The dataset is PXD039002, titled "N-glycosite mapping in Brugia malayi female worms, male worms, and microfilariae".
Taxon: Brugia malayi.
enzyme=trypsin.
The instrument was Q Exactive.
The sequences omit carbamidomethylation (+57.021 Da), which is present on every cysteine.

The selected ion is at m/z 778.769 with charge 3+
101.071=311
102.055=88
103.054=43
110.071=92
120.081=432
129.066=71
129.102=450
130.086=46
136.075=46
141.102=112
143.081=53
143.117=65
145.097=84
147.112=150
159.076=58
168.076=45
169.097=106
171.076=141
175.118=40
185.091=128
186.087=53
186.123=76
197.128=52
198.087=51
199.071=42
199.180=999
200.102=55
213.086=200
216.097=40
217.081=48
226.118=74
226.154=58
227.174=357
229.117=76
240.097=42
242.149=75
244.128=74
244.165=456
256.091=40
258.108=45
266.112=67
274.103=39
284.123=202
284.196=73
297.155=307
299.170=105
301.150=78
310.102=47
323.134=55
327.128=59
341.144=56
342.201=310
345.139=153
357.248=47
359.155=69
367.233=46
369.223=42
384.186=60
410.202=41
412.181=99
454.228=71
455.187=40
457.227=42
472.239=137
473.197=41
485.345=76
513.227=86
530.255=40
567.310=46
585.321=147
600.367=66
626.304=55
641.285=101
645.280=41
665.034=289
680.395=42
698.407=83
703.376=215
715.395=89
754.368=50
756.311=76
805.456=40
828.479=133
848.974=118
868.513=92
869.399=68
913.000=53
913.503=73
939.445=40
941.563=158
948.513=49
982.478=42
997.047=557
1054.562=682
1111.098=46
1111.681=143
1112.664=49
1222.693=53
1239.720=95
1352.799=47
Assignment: IIDPAQSEQIQGILLDDKLPK (99%)
Modifications: none | Molecular formula: C104H176N26O34 | Matched intensity: 75% | Cleavages seen: 17 of 20 | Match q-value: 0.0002 | Protein match: Carbonic anhydrase (Bma-cah-3, A0A0I9N4W9) | Residues: 156-176 | Organism: Brugia malayi | Observed mass: 2333.285 Da | Order not shown by the fragments: E8-Q9, Q11-I13
Matched peaks:
* 147.112 = y1
* 244.165 = y2
* 357.248 = y3
* 485.345 = y4
* 600.367 = y5
* 715.395 = y6
* 828.479 = y7
* 941.563 = y8
* 1239.720 = y11
* 1352.799 = y12
* 805.456 = y14(2+)
* 848.974 = y15(2+)
* 913.000 = y16(2+)
* 948.513 = y17(2+)
* 997.047 = y18(2+)
* 665.034 = y18(3+)
* 1054.562 = y19(2+)
* 703.376 = y19(3+)
* 1111.098 = y20(2+)
* 227.174 = b2
* 342.201 = b3
* 982.478 = b9
* 129.102 = y1-18
* 130.086 = y1-17
* 226.154 = y2-18
* 1222.693 = y11-17
* 199.180 = a2
* 141.102 = int. PA-28
* 169.097 = int. PA
* 185.091 = int. DP-28
* 186.087 = int. QG
* 198.087 = int. QS-18
* 199.071 = int. SE-18
* 200.102 = int. AQ
* 213.086 = int. DP
* 216.097 = int. QS
* 217.081 = int. SE
* 229.117 = int. ID
* 240.097 = int. EQ-18
* 242.149 = int. QI
* 244.128 = int. DK
* 258.108 = int. EQ
* 284.123 = int. DPA
* 284.196 = int. GIL
* 297.155 = int. PAQ
* 299.170 = int. IQG
* 327.128 = int. QSE-18
* 345.139 = int. QSE
* 359.155 = int. DDK
* 384.186 = int. PAQS
* 412.181 = int. DPAQ
* 457.227 = int. LLDD
* 472.239 = int. LDDK
* 473.197 = int. QSEQ
* 513.227 = int. PAQSE
* 641.285 = int. PAQSEQ
* 101.071 = Imm-Q
* 102.055 = Imm-E
* 913.503 = y16(2+) isotope